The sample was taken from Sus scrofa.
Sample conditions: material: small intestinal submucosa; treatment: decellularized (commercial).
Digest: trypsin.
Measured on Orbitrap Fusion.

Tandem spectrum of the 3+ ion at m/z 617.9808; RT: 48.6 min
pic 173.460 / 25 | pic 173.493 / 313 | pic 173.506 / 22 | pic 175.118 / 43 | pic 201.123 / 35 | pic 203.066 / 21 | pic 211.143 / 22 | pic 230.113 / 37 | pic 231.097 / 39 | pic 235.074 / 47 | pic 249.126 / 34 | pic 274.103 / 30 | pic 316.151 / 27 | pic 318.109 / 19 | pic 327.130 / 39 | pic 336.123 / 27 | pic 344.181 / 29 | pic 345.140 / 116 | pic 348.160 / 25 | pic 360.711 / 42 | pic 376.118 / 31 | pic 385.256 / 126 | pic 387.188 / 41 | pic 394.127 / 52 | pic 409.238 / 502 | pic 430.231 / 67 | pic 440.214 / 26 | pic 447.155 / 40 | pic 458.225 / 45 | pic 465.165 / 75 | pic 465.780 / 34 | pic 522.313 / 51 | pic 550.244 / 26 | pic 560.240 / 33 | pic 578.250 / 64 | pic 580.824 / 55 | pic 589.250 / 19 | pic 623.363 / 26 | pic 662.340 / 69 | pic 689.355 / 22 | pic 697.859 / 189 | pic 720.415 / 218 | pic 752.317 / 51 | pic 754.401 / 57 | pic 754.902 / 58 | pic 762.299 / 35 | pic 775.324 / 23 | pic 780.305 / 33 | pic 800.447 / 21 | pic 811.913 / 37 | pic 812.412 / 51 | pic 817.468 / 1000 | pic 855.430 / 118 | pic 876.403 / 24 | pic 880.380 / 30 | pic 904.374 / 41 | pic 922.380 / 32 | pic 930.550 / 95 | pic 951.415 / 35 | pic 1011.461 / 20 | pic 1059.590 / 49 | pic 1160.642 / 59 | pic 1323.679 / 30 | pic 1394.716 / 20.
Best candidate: no peptide assigned